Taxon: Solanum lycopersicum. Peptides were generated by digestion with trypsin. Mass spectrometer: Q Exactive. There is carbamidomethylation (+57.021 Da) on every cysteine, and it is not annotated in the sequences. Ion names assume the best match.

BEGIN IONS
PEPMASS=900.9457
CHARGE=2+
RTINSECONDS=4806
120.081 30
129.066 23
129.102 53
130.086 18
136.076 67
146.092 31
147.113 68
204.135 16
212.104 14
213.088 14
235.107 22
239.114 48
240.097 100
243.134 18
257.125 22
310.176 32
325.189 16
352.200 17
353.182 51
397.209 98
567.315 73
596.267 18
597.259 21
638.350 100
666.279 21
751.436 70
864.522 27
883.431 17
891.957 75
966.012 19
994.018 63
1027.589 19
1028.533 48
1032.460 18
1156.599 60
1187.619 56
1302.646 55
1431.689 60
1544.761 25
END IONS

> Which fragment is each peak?
147.113  y1
310.176  y2
397.209  y3
567.315  y5
638.350  y6
751.436  y7
864.522  y8
1027.589  y9
1187.619  y10
1302.646  y11
1431.689  y12
1544.761  y13
257.125  b2
129.102  y1-H2O
130.086  y1-NH3
239.114  b2-H2O
240.097  b2-NH3
352.200  b3-H2O
353.182  b3-NH3
596.267  b5-H2O
597.259  b5-NH3
1032.460  b8-H2O
129.066  int. AG
243.134  int. LE
136.076  Imm-Y

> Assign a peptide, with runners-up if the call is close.
QQLEDCYLLAGISYK
Probability: 0.99

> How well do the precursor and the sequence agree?
Calculated m/z: 900.9455; error: +0.3 ppm.

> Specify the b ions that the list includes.
b2.